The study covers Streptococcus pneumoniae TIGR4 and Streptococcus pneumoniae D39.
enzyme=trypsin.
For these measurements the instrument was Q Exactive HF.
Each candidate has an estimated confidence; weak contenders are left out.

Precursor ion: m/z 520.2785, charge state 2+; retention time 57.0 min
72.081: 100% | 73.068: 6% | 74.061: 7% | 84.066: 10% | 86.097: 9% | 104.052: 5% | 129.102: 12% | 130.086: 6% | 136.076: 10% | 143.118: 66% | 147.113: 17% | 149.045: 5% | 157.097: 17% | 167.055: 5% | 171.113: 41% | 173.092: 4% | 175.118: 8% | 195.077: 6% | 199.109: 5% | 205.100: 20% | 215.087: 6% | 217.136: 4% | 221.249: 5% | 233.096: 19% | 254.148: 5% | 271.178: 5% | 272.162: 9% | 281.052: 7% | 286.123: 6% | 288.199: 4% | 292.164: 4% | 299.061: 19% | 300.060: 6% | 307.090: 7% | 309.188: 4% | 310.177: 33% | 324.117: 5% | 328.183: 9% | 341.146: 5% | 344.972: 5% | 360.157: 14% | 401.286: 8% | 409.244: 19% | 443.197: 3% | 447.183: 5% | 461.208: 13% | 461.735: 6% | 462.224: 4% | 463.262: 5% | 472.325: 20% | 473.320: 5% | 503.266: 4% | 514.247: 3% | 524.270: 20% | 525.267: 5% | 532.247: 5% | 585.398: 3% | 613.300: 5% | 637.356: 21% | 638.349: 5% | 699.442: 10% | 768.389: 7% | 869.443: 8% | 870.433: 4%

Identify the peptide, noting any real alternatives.
VATMIDVYK
Reliability: 0.99

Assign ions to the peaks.
72.081 -> V immonium, 143.118 -> a2, 171.113 -> b2, 310.177 -> y2, 637.356 -> y5, 524.270 -> y4, 205.100 -> internal TM-CO, 409.244 -> y3, 233.096 -> internal TM, 147.113 -> y1, 360.157 -> internal MID, 461.208 -> internal TMID, 129.102 -> y1-H2O, 136.076 -> Y immonium, 86.097 -> L/I immonium, 272.162 -> b3, 869.443 -> y7, 768.389 -> y6, 74.061 -> T immonium, 130.086 -> y1-NH3, 461.735 -> y8-H2O(2+), 104.052 -> M immonium, 254.148 -> b3-H2O, 613.300 -> b6-H2O, 173.092 -> internal AT, 292.164 -> y2-H2O

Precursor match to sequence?
The computed m/z is 520.2783; the error is therefore +0.5 ppm.

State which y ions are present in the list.
y1, y2, y3, y4, y5, y6 and y7.

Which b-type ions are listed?
b2 and b3.

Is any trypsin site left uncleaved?
None were missed.